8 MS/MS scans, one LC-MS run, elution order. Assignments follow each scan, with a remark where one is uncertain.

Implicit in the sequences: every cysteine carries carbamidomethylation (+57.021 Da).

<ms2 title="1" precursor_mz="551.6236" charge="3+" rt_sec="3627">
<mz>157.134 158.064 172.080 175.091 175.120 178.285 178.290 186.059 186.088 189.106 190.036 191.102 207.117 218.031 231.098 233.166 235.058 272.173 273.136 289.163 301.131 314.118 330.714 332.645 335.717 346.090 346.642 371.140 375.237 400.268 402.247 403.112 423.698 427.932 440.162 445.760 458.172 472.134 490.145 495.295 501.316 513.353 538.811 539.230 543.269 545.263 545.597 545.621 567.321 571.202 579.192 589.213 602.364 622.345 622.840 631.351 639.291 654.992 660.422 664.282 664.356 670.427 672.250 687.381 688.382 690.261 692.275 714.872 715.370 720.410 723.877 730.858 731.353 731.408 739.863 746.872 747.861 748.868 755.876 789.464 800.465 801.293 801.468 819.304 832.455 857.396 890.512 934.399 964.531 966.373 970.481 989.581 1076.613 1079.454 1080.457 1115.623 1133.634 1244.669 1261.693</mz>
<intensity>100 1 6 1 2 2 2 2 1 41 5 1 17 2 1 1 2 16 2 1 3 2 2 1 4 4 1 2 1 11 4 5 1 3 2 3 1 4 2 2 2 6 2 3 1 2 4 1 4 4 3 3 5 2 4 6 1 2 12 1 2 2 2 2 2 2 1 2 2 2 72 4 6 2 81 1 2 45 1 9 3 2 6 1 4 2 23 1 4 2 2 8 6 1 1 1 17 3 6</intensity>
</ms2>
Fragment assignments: none made
Likeliest peptide: unassigned
Measured neutral mass: 1651.849 Da

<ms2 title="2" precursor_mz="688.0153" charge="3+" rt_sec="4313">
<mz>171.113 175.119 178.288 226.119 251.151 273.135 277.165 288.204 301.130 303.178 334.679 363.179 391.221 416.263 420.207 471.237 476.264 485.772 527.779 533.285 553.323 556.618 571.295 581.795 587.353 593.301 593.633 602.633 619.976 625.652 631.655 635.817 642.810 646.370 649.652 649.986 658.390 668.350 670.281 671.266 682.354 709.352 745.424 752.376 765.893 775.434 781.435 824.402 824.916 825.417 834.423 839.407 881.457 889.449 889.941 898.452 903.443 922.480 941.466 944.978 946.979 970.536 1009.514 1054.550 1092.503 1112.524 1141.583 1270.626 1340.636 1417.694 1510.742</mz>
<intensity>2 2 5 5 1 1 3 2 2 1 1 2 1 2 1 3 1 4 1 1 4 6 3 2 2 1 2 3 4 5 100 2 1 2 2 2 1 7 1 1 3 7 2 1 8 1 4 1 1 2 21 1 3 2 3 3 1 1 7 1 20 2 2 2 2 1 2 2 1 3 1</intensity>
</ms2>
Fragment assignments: none made
Likeliest peptide: none found
Measured neutral mass: 2061.024 Da

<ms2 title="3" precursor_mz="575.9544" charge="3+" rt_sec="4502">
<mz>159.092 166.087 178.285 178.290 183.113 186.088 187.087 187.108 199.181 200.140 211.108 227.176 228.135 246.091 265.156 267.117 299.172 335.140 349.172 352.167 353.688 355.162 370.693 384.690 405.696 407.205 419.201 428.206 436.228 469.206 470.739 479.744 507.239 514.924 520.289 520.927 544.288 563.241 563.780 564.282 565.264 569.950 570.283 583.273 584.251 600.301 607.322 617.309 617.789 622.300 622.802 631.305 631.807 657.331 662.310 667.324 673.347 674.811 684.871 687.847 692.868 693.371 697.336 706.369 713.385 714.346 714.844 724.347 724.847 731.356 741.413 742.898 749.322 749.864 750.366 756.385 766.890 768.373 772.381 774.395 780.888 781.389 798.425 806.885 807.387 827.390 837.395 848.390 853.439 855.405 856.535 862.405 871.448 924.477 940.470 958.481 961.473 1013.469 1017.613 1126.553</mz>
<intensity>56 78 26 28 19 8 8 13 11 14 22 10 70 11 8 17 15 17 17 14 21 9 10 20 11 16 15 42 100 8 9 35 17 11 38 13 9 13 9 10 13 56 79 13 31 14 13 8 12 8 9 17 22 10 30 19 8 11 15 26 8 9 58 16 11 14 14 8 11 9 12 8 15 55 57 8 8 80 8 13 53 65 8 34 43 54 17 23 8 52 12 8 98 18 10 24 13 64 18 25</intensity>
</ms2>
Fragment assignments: y7^2 at 436.228; y7 at 871.448; b7 at 768.373; prec-NH3^3 at 570.283; y1 at 166.087; b14^2 iso1 at 781.389; b6 at 697.336; b7-H2O at 750.366; prec-H2O^3 at 569.950; imm(W) at 159.092; b14^2 at 780.888; b8 at 855.405; b8^2 at 428.206; internal PTAHI at 520.289; y8^2 at 479.744; b5 at 584.251; b13^2 at 687.847; y8 at 958.481; b12^2 iso1 at 631.807; b7^2 at 384.690; b12^2 at 631.305; b8-H2O at 837.395; b6^2 at 349.172; internal PTAHIW at 706.369; internal PTAH at 407.205; b8-H2O^2 at 419.201; y2 at 352.167; y6 at 774.395; y8-H2O at 940.470; y12^2 iso1 at 693.371; y8-H2O^2 at 470.739; b12-H2O^2 iso1 at 622.802; y5 at 673.347; y12^2 at 692.868; y7-H2O at 853.439; b12-H2O^2 at 622.300; y6-H2O at 756.385
Likeliest peptide: M[Oxidation]GHIELASPTAHIWF (probable)
Elemental formula: C80H116N20O21S | Calculated monoisotopic mass: 1724.8345 Da | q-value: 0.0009 | Measured neutral mass: 1724.841 Da

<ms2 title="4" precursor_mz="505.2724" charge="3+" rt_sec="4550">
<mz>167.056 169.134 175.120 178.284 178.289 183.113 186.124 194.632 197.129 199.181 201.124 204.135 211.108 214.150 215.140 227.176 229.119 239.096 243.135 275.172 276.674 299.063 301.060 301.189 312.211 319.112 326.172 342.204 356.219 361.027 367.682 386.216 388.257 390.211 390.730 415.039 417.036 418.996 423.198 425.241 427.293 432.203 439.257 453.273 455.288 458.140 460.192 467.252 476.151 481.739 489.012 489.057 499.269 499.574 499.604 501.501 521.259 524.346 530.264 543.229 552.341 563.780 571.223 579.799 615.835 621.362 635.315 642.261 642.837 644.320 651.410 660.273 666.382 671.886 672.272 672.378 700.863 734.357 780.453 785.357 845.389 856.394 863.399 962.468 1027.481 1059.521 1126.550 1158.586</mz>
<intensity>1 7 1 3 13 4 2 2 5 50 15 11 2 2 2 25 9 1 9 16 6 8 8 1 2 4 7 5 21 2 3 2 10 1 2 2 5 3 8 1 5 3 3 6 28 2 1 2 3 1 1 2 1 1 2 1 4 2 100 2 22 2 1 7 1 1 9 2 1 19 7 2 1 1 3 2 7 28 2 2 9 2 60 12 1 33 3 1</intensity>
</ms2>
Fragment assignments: y8 at 863.399; y7 at 734.357; b5 at 552.341; a2 at 201.124; y9 at 962.468; y8-H2O at 845.389; b2 at 229.119; y8-H2O^2 at 423.198; b6 at 651.410; b3 at 342.204; y7^2 at 367.682; y8^2 at 432.203; b4 at 439.257; b7 at 780.453; b2-H2O at 211.108; prec-H2O^3 iso1 at 499.604; a5 at 524.346; prec-H2O^3 at 499.269; y9^2 at 481.739
Likeliest peptide: DLLPLVEGCTVST[Dehydrated]K (outside chance); DLLPLVEGCTVS[Dehydrated]TK (outside chance); DLLPLVEGCT[Dehydrated]VSTK (outside chance)
Same sequence; the site is what is uncertain.
Measured neutral mass: 1512.795 Da

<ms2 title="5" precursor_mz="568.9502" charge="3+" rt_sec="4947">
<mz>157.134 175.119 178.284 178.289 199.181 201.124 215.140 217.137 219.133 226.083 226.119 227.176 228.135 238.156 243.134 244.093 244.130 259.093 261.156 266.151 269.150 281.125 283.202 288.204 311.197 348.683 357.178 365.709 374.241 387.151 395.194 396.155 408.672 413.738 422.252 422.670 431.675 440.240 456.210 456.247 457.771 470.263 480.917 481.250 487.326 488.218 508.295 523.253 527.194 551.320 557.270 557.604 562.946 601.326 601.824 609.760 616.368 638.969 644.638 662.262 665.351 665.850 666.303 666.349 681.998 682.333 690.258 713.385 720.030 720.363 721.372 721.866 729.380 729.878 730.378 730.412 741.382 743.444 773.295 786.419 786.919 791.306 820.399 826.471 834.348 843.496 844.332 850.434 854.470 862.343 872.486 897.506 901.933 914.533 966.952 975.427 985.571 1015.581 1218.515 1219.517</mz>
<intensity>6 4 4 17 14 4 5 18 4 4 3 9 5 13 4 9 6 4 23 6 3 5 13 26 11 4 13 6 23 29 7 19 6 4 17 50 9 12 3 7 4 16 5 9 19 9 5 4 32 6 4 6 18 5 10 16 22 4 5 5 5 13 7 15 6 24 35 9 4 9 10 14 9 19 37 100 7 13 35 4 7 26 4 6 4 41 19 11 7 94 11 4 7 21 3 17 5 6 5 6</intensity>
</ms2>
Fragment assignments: y6 at 730.412; b7 at 862.343; b7-H2O^2 at 422.670; y7 at 843.496; b5 at 690.258; b6-H2O at 773.295; b4 at 527.194; b6-H2O^2 at 387.151; b6 at 791.306; y3 at 374.241; y2 at 261.156; y5 at 616.368; y8 at 914.533; b3 at 396.155; b7-H2O at 844.332; y4 at 487.326; prec-H2O^3 at 562.946; y7^2 at 422.252; b8 at 975.427; b10^2 at 609.760; internal INEL at 470.263; internal LI-CO at 199.181; internal INE at 357.178; internal NE at 244.093; internal LI at 227.176; b8^2 at 488.218; y6-NH3 at 713.385; b7^2 at 431.675; b11^2 at 666.303; b10 iso1 at 1219.517; y2-NH3 at 244.130; y6^2 at 365.709; y7-NH3 at 826.471; y9 at 1015.581; internal IN at 228.135; internal EL-CO at 215.140; b10 at 1218.515; b2 at 281.125; y9^2 at 508.295; a5 at 662.262; a7 at 834.348; y7-NH3^2 at 413.738; internal E[Methyl]D at 259.093; y8^2 at 457.771; internal NE-H2O at 226.083; y8-NH3 at 897.506; internal EL at 243.134
Likeliest peptide: HE[Methyl]DMYTAINELINK (probable)
Elemental formula: C74H117N19O25S | Calculated monoisotopic mass: 1703.8189 Da | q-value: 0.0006 | Measured neutral mass: 1703.829 Da

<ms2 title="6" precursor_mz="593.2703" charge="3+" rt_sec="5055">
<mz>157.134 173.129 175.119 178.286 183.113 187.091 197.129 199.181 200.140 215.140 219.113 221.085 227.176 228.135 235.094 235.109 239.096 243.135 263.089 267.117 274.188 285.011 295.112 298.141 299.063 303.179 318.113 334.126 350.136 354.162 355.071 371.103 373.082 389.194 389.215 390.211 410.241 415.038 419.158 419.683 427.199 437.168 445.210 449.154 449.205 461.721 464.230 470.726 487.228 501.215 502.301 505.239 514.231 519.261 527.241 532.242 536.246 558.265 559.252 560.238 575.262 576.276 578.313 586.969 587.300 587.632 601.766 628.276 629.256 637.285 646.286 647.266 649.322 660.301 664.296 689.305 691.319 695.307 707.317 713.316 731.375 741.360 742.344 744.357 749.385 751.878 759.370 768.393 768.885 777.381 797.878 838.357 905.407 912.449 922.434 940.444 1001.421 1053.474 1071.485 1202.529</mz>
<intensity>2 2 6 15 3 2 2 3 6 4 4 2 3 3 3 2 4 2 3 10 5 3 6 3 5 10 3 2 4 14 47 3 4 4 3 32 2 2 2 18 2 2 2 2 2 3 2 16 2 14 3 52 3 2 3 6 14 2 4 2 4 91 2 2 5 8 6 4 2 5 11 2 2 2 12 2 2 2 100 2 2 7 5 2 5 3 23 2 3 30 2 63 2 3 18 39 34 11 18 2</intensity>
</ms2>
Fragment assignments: y7 at 707.317; y6 at 576.276; y8 at 838.357; y5 at 505.239; b8 at 940.444; y9 at 1001.421; y4 at 390.211; b7 at 777.381; b7-H2O at 759.370; b9 at 1071.485; y8^2 at 419.683; b8-H2O at 922.434; y7^2 at 354.162; y9^2 at 501.215; b6 at 664.296; b6-H2O at 646.286; b9-H2O at 1053.474; y3 at 303.179; internal YM-CO at 267.117; a2 at 200.140; internal YM at 295.112; y1 at 175.119; a7 at 749.385; internal SFN[Deamidated] at 350.136; b5-H2O at 559.252; internal MM-CO at 235.094; b2 at 228.135; b3-NH3 at 298.141; internal MM at 263.089; internal MAD at 318.113; a8 at 912.449; y7-H2O at 689.305; b5-NH3 at 560.238; internal SFN[Deamidated]S at 437.168; internal MMAD at 449.154; internal SF at 235.109; y6-H2O at 558.265; internal MMA at 334.126; y5-H2O at 487.228; b4-NH3 at 445.210; b10 at 1202.529; internal VSFN[Deamidated] at 449.205; b6-NH3 at 647.266
Likeliest peptide: QVSFN[Deamidated]SIYMMADSGAR (probable); Q[Deamidated]VSFNSIYMMADSGAR (outside chance)
Same sequence; the site is what is uncertain.
Elemental formula: C75H116N20O26S2 | Calculated monoisotopic mass: 1776.7811 Da | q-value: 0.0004 | Measured neutral mass: 1776.789 Da

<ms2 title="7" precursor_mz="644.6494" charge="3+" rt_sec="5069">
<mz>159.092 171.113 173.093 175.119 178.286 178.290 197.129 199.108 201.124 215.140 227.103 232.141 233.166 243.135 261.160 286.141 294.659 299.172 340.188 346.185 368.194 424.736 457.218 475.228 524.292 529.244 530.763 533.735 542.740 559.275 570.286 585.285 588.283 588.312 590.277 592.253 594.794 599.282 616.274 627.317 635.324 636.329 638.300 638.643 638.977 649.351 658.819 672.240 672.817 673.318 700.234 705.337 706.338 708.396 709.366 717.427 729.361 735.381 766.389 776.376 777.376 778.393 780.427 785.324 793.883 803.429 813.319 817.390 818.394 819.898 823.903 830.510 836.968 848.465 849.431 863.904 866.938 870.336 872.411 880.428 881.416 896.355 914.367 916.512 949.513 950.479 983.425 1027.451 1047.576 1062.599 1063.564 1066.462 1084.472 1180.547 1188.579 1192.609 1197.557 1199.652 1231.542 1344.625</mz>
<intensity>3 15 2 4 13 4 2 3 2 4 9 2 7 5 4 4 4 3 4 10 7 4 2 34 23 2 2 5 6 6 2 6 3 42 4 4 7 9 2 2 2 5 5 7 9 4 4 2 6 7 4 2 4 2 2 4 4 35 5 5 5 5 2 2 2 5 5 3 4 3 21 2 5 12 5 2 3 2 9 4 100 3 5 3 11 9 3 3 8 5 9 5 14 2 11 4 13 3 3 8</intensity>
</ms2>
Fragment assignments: y14^2 at 881.416; y5 at 588.312; y6 at 735.381; y4 at 475.228; y13^2 at 823.903; b2 at 171.113; b9 at 1084.472; b10 at 1197.557; y7 at 848.465; y8 at 949.513; y3 at 346.185; y14-H2O^2 at 872.411; prec-NH3^3 at 638.977; b10^2 at 599.282; b11 at 1344.625; y6^2 at 368.194; internal LF-CO at 233.166; prec-H2O^3 at 638.643; b11^2 iso1 at 673.318; b11^2 at 672.817; b9^2 at 542.740; y12^2 at 766.389; b9-H2O at 1066.462; internal IE at 243.135; b9-H2O^2 at 533.735; y9 at 1062.599; internal LF at 261.160; b10-H2O^2 at 590.277; internal LT at 215.140; y1 at 175.119; y7^2 at 424.736; b3 at 286.141; b12^2 at 729.361; y5^2 at 294.659; imm(W) at 159.092; y10 at 1199.652; b8 at 983.425; internal LT-H2O at 197.129; y4-H2O at 457.218; b7 at 870.336; y11^2 at 709.366; b13^2 at 793.883; y2 at 232.141
Likeliest peptide: GIDDNW[Dioxidation]HLTLFIENGR (probable)
Elemental formula: C85H126N24O28 | Calculated monoisotopic mass: 1930.9173 Da | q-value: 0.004 | Measured neutral mass: 1930.926 Da

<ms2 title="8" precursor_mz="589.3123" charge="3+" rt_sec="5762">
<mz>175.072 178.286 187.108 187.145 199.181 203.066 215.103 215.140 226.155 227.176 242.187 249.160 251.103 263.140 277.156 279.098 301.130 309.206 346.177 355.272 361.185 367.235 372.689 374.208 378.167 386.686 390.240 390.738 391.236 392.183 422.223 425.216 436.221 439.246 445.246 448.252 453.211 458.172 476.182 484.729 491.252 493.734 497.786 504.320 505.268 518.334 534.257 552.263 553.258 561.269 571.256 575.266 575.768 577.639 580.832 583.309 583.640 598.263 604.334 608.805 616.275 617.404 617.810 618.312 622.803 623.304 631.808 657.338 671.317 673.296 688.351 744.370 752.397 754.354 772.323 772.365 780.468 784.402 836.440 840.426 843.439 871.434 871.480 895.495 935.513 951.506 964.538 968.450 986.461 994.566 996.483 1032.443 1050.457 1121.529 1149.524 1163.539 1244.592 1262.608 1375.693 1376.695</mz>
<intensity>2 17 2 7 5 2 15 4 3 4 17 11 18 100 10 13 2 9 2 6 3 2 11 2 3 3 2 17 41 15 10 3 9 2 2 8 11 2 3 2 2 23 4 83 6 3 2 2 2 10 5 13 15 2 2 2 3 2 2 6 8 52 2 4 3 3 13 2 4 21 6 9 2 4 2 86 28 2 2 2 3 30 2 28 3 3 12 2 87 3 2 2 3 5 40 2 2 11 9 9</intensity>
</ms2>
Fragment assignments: y2 at 263.140; b9 at 986.461; b7 at 772.365; y4 at 504.320; y5 at 617.404; y3 at 391.236; b10 at 1149.524; b8 at 871.434; y7 at 895.495; y6 at 780.468; b9^2 at 493.734; b6 at 673.296; internal DY-CO at 251.103; y6^2 at 390.738; internal IK at 242.187; b10^2 iso1 at 575.768; internal VD at 215.103; internal DYL at 392.183; b10^2 at 575.266; internal DY at 279.098; b11^2 at 631.808; b4 at 453.211; internal YL-CO at 249.160; b11 at 1262.608; internal YL at 277.156; y5^2 at 309.206; b12 iso1 at 1376.695; b12 at 1375.693; b8^2 at 436.221; a7 at 744.370; y7^2 at 448.252; b5 at 616.275; b12^2 at 688.351; internal DYLI at 505.268; internal LIK at 355.272; a10 at 1121.529; internal LI-CO at 199.181; internal LI at 227.176; y8^2 at 497.786; b7-H2O at 754.354; b7^2 at 386.686; internal KP at 226.155; prec-NH3^3 at 583.640; internal VDY at 378.167; a4 at 425.216; y8 at 994.566; b11-H2O^2 iso1 at 623.304; a8 at 843.439; internal YLIK at 518.334; b11-H2O^2 at 622.803; internal YLI at 390.240; b13^2 at 752.397; y7-H2O^2 at 439.246; a2 at 175.072; b2 at 203.066; b9-H2O at 968.450; internal VD-CO at 187.108; internal VDYL at 491.252; internal HY at 301.130; prec-H2O^3 at 583.309; b9-H2O^2 at 484.729; b5-H2O at 598.263; b11-H2O at 1244.592; y3-NH3 at 374.208
Likeliest peptide: DSLHYGVVDYLIKPF (secure)
Elemental formula: C85H124N18O23 | Calculated monoisotopic mass: 1764.9087 Da | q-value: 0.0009 | Measured neutral mass: 1764.915 Da

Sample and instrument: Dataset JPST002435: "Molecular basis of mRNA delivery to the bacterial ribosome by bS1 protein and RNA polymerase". Sampled organism(s): Escherichia coli. The sample: fraction: peptide SEC fraction 10. Digested with trypsin. Acquired on Orbitrap Fusion Lumos with HCD.